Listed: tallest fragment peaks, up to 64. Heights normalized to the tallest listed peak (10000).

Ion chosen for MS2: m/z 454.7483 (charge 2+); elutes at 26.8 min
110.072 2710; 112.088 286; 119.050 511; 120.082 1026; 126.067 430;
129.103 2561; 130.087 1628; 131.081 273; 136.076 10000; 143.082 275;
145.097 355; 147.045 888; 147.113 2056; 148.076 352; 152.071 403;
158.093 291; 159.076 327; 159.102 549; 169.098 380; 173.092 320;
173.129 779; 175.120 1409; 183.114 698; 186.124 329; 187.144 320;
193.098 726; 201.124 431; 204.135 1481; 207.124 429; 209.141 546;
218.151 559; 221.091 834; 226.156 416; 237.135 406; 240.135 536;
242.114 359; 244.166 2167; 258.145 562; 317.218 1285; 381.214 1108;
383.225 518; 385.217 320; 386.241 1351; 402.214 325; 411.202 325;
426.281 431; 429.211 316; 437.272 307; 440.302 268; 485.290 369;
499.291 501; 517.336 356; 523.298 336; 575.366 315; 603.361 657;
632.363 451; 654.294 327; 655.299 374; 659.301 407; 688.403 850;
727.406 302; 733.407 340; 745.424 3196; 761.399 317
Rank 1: YGGNSLLGK (confidence 99%)
Formula: C40H65N11O13; Mass error: +6.3 ppm; Explained intensity: 51%; Cleavages seen: 6 of 8; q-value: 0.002; Precursor neutral mass: 907.482 Da; Order taken from the database: G3-N4, S5-L6
Fragment assignments: 136.076 is Imm-Y, 745.424 is y8, 129.103 is y1-H2O, 147.113 is y1, 130.087 is y1-NH3, 204.135 is y2, 317.218 is y3, 688.403 is y7, 221.091 is b2, 173.129 is int. SL-CO, 193.098 is a2, 183.114 is int. SL-H2O, 201.124 is int. SL, 517.336 is y5, 186.124 is y2-H2O, 727.406 is y8-H2O

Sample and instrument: Material from Homo sapiens was analysed. Protease: trypsin. Acquired on Q Exactive with HCD.